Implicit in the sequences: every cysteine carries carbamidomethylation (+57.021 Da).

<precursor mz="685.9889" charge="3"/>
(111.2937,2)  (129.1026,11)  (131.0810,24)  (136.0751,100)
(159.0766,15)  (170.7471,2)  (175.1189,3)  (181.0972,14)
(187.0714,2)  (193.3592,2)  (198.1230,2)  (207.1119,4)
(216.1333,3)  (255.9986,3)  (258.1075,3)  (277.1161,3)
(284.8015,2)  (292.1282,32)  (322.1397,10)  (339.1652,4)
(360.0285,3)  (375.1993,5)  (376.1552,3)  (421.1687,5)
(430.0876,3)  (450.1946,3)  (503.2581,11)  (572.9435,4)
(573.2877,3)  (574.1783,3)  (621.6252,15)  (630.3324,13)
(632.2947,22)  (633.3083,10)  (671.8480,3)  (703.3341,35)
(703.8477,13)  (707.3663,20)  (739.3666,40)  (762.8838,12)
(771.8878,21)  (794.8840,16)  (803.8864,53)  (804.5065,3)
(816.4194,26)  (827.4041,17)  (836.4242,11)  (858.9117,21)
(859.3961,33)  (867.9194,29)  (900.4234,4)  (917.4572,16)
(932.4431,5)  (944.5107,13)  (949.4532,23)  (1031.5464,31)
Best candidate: SAYQEAM[Oxidation]DISKKEMPPTN
Posterior probability: 0.80
Close rivals: SAYQEAMDISKKEM[Oxidation]PPTN - 0.10
Protein: 14-3-3 protein sigma (SFN, P31947)
Annotated peaks for the first candidate: 131.0810 a2, 136.0751 immonium Y, 159.0766 b2, 322.1397 b3, 630.3324 y11²⁺, 671.8480 y12-CH4SO²⁺, 703.8477 y12²⁺, 707.3663 y13-CH4SO²⁺, 739.3666 y13²⁺, 771.8878 y14-CH4SO²⁺, 794.8840 y14-H2O²⁺, 803.8864 y14²⁺, 858.9117 y15-H2O²⁺, 859.3961 y15-NH3²⁺, 867.9194 y15²⁺, 917.4572 y16-CH4SO²⁺, 944.5107 y8, 949.4532 y16²⁺, 1031.5464 y9

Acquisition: The sample was obtained from Homo sapiens. These are HCD spectra.